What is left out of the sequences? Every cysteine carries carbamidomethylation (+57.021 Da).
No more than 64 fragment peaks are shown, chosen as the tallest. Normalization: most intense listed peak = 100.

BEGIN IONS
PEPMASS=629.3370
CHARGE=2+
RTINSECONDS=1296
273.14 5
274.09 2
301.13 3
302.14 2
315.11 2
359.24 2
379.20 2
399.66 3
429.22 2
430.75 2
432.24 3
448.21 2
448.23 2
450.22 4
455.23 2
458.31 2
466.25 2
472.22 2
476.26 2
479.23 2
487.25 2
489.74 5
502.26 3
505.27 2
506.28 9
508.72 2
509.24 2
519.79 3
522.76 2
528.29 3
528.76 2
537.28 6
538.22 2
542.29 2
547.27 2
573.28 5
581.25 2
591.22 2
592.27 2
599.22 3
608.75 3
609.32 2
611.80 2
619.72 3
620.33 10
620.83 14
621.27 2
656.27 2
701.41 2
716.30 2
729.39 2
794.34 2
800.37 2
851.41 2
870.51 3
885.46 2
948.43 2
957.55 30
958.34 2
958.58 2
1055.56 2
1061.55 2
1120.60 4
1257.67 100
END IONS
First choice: HYSGINQVIAR, 99%
Cleavages seen: 5 of 10
Protein: Transcriptional regulator, GntR family (BruAb2_0791, Q577J9)
Protein positions: 221-231
Neutral mass: 1256.659 Da
Matched peaks:
273.14,a2
301.13,b2
359.24,y3
450.22,b8++
458.31,y4
620.33,parent-H2O++
620.83,parent-NH3++
800.37,b7
870.51,y8
957.55,y9
1120.60,y10
1257.67,parent

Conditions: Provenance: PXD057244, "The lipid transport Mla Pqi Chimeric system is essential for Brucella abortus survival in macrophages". Sample source (organism): Brucella abortus. Proteolysis was carried out with trypsin. Analysis was carried out on timsTOF Pro.